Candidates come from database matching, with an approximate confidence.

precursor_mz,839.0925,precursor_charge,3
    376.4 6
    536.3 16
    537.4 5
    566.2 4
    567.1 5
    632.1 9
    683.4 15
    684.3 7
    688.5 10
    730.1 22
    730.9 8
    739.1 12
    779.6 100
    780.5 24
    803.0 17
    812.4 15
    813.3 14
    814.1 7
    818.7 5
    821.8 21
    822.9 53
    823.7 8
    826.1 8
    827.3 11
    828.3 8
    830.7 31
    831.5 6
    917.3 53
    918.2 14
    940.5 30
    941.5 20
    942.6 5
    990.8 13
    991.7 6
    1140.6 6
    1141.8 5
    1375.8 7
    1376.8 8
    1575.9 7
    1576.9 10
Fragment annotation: y1 = 376.4, y2 = 536.3, y3 = 683.4, y4 = 812.4, y5 = 940.5, y7 = 1140.6, b8++ = 566.2, b9++ = 632.1, b10 = 1375.8, b10++ = 688.5, b11++ = 739.1, b12 = 1575.9, b14++ = 917.3, b15++ = 990.8, b11-H2O++ = 730.1, b12-H2O++ = 779.6, y2 M+1 = 537.4, y3 M+1 = 684.3, y5 M+1 = 941.5
Candidate peptides: {"(tmt)-QVDPEFADMITVQEFC(cam)K(tmt)": "90%"}
Elemental formula: C106[13C]8H177N23[15N]2O34S2
Calculated monoisotopic mass: 2514.2540 Da
Error: +0.7 ppm
Matched intensity: 57%
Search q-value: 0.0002
Species: Homo sapiens
Residues the ladder does not order: Q1-D8

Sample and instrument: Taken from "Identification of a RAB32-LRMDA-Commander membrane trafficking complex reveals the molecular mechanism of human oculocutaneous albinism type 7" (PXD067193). Source species: Homo sapiens. Sample conditions: material: GFP-trap pulldown from cultured cells; treatment: GFP-trap pull-down; method: TMT 10plex, high-pH fractionated, SPS-MS3, Proteome Discoverer result file. The digestion used trypsin. Fragmentation used: CID. MS2 resolution: low (0.5 m/z tolerance).